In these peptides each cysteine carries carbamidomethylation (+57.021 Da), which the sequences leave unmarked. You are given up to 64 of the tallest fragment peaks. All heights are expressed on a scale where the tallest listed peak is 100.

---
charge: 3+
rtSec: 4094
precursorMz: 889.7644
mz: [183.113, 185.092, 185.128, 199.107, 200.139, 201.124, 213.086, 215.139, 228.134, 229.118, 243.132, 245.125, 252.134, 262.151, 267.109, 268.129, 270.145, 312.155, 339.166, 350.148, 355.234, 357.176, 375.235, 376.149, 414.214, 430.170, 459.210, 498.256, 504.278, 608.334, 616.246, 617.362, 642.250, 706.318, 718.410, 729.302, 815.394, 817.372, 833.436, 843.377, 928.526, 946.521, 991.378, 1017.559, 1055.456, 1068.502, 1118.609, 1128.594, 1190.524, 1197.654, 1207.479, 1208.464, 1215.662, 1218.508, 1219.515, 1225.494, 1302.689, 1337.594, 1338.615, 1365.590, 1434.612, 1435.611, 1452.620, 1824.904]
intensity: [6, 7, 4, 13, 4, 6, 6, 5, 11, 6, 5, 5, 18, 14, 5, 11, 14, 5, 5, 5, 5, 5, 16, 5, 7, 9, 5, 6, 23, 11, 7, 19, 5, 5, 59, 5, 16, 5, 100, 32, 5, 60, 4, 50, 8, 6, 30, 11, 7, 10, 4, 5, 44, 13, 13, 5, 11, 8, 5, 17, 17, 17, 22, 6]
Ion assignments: 262.151 = y2+; 375.235 = y3+; 504.278 = y4+; 617.362 = y5+; 718.410 = y6+; 833.436 = y7+; 946.521 = y8+; 1017.559 = y9+; 1118.609 = y10+; 1215.662 = y11+; 608.334 = y11++; 1302.689 = y12+; 1824.904 = y16+; 228.134 = b3+; 414.214 = b4+; 706.318 = b6+; 843.377 = b7+; 1055.456 = b9+; 1365.590 = b11+; 1452.620 = b12+; 245.125 = y2-NH3+; 1197.654 = y11-H2O+; 1434.612 = b12-H2O+; 200.139 = a3+; 1337.594 = a11+; 183.113 = IS-H2O internal; 185.092 = SP internal; 185.128 = AI internal; 199.107 = PT internal; 201.124 = IS internal; 213.086 = PD internal; 215.139 = TL internal; 229.118 = ID internal; 243.132 = LE internal; 252.134 = PTA-H2O internal; 267.109 = EH internal; 270.145 = PTA internal; 350.148 = WY internal; 357.176 = SPTA internal; 376.149 = PDY internal; 430.170 = YEH internal; 459.210 = DTLE internal; 498.256 = PTAID internal; 1435.611 = b12-H2O+ 13C
First choice: AGVWYEHPDYFSPTAIDTLEISR
Assignment confidence: 99%
PTMs: none | Formula: C123H175N29O38 | Theoretical neutral mass: 2666.2653 Da | Precursor error: +2.3 ppm | Explained intensity: 84% | Cleavages seen: 16 of 22 | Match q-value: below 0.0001 | Protein: phosphoenolpyruvate carboxylase (ptpepc2, F1SXA2) | Residues: 563-585 | Protein's organism: Phaeodactylum tricornutum | Order not fixed by the main ion series: A1-V3, Y5-E6, P8-D9, Y10-F11, S22-R23

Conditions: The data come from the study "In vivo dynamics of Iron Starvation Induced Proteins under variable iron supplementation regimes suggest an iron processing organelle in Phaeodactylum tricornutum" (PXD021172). Species sampled: Phaeodactylum tricornutum. Experimental condition: material: cells. Digested with trypsin. Run on Q Exactive Plus.